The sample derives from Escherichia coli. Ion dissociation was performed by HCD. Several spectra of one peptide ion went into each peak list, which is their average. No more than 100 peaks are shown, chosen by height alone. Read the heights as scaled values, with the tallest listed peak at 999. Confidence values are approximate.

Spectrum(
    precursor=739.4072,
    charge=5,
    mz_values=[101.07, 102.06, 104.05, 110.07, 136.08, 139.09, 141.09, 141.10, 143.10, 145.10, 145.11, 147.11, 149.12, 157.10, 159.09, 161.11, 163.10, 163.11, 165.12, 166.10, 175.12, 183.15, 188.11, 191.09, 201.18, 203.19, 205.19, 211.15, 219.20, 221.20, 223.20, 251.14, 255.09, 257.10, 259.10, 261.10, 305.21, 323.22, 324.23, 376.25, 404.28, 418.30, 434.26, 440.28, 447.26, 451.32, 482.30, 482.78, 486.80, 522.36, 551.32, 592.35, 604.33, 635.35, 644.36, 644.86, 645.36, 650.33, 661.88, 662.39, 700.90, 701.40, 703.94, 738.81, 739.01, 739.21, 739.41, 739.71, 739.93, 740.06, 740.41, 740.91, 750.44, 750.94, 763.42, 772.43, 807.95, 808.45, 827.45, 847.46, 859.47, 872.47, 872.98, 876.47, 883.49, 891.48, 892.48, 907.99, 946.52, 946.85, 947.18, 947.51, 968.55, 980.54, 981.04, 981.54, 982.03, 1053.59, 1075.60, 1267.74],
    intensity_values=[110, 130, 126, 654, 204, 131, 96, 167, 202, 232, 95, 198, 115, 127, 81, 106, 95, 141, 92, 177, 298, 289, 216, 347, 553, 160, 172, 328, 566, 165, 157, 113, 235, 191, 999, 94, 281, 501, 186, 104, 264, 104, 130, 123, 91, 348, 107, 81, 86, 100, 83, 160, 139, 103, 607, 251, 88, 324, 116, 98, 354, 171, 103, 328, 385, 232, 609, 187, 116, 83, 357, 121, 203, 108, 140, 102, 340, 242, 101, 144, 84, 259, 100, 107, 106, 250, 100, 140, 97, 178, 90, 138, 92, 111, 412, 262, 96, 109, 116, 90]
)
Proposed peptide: [+304.2054]-ETDIAGILTSTHTIALVGASDK[+304.2054]PDRPSYR
Match probability: 99%
Elemental formula: C147[13C]14H266N44[15N]2O52
Theoretical neutral mass: 3691.9995 Da
Species: Escherichia coli
Stretches of unproven order: A5-G6, T9-H12, T13-I14, A15-L16, V17-D21, K22-Y28
Peak labels:
y1	175.12
y8^2+	661.88
y13^2+	876.47
y15^2+	968.55
y17^2+	1075.60
y21^3+	859.47
y27^3+	1053.59
b1	434.26
b3	650.33
b4	763.42
b6	891.48
b12^2+	772.43
p^5+	739.41
E immonium	102.06
H immonium	110.07
Y immonium	136.08
intact tag	305.21
y8^2+ isotope	662.39
b6 isotope	892.48